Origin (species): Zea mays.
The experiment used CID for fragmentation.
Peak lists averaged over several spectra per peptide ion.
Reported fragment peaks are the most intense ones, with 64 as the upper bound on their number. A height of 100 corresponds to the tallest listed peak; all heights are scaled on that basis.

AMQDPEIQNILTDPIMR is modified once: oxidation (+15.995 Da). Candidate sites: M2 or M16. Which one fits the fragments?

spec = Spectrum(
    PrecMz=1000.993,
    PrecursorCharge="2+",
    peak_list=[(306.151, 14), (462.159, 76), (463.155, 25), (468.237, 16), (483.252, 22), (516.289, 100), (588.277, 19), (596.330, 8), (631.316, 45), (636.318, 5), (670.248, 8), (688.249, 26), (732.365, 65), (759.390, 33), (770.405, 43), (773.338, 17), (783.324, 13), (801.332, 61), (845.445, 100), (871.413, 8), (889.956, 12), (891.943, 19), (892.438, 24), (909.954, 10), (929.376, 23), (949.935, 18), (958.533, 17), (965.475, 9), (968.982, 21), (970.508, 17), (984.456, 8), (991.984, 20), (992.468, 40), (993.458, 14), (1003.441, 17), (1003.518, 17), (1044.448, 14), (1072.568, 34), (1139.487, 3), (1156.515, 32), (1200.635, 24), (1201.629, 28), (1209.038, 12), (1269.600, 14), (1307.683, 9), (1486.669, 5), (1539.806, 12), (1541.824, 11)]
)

Agreement with b4 at 462.159, y4 at 516.289 and y7 at 845.445 is found for M2 but not for M16. M2 carries the modification: AM[Oxidation]QDPEIQNILTDPIMR.

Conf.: firm, 99%
Peak labels: 306.151 y2 | 462.159 b4 | 463.155 b4 M+1 | 468.237 internal-PEIQ | 516.289 y4 | 631.316 y5 | 670.248 b6-H2O | 688.249 b6 | 732.365 y6 | 770.405 y13^2 | 773.338 a7 | 783.324 b7-H2O | 801.332 b7 | 845.445 y7 | 891.943 y15^2 | 892.438 y15^2 M+1 | 929.376 b8 | 958.533 y8 | 965.475 y16^2 | 968.982 precursor-CH4SO^2 | 991.984 precursor-H2O^2 | 992.468 precursor-NH3^2 | 1072.568 y9 | 1139.487 b10-NH3 | 1156.515 b10 | 1200.635 y10 | 1201.629 y10 M+1 | 1269.600 b11 | 1539.806 y13